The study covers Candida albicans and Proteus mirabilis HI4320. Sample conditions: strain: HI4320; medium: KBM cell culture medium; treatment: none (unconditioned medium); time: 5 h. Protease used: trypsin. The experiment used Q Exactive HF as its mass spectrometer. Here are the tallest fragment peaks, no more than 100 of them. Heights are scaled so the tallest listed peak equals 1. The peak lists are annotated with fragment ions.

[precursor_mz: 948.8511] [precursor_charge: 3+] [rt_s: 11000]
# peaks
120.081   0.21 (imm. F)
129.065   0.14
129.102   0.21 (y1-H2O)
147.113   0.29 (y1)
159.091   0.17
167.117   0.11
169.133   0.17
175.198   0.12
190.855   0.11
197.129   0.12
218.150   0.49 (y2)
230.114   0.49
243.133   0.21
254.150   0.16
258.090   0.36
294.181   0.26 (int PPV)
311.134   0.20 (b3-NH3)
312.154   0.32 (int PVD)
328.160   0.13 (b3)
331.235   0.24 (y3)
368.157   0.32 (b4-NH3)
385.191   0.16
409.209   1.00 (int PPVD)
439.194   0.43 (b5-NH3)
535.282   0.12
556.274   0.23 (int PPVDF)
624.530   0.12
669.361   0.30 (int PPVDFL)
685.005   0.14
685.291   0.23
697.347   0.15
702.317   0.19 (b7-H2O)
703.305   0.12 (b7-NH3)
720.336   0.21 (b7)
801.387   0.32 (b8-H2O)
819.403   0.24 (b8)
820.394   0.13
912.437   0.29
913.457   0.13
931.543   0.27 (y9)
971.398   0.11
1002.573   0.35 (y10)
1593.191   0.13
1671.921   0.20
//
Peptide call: QQAGAYTVIEIPPVDFLAGDLTTLIAK - 90%
Formula: C131H210N30O40
Monoisotopic mass: 2843.5321 Da
Share of listed intensity explained: 61%
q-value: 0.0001
Source protein: Meso-diaminopimelate D-dehydrogenase (PMI0150, B4EU88)
Location: 271-297
Organism: Proteus mirabilis
Precursor neutral mass: 2843.531 Da
Stretches of unproven order: Q1-A3, G4-T7, I9-L17, G19-L24